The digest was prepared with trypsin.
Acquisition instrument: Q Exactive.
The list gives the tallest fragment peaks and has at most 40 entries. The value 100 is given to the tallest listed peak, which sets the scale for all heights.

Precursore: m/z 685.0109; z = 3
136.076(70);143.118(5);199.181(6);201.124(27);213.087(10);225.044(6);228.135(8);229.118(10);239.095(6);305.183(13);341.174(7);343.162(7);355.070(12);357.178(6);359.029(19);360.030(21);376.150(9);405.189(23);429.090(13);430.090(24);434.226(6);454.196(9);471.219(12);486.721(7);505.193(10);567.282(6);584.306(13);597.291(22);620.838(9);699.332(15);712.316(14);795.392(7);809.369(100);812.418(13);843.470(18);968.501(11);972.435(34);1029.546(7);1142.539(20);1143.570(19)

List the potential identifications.
DLQNLDIVGIYPDYESAK (prob. 99%)

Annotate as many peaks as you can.
y3 at 305.18 | y4 at 434.23 | y5 at 597.29 | y6 at 712.32 | y7 at 809.37 | y7(2+) at 405.19 | y8 at 972.44 | y8(2+) at 486.72 | y10 at 1142.54 | b2 at 229.12 | b3 at 357.18 | b4 at 471.22 | b5 at 584.31 | b6 at 699.33 | b7 at 812.42 | b9 at 968.50 | b4-NH3 at 454.20 | b5-NH3 at 567.28 | b7-NH3 at 795.39 | a2 at 201.12 | internal PD at 213.09 | internal NL at 228.14 | internal NLD at 343.16 | internal YPD at 376.15 | internal PDYE at 505.19 | imm Y at 136.08

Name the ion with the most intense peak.
It is y7 at m/z 809.369: the last 7 residues (PDYESAK), charge 1+.

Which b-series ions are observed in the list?
b2, b3, b4, b5, b6, b7 and b9.